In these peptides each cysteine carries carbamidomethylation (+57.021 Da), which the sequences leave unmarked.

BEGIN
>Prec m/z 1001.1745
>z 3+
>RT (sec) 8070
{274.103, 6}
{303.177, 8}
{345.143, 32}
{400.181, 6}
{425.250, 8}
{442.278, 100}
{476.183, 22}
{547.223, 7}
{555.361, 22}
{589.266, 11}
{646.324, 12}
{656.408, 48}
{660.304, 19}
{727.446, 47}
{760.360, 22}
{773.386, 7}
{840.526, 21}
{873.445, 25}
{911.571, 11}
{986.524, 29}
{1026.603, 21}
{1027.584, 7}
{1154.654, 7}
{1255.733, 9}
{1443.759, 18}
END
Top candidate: SDAAMIAIENSIEGGVSTTQDALATLPGLR
ID confidence: confident, 99%
Elemental formula: C126H213N35O47S
Calculated monoisotopic mass: 3000.5074 Da
Precursor neutral mass: 3000.502 Da
Annotated peaks: 442.28 (y4), 555.36 (y5 +L), 656.41 (y6 +T), 727.45 (y7 +A), 840.53 (y8 +L), 911.57 (y9 +A), 1026.60 (y10 +D), 1154.65 (y11 +Q), 274.10 (b3 +SDA), 345.14 (b4 +A), 476.18 (b5 +M), 589.27 (b6 +I), 660.30 (b7 +A), 773.39 (b8 +I), 425.25 (y4-NH3)

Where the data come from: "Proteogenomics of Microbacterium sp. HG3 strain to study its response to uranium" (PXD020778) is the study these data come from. The sample originates from Microbacterium sp. Conditions of this sample: strain: HG3. The proteins had been digested by trypsin. Acquisition was done on Q Exactive HF.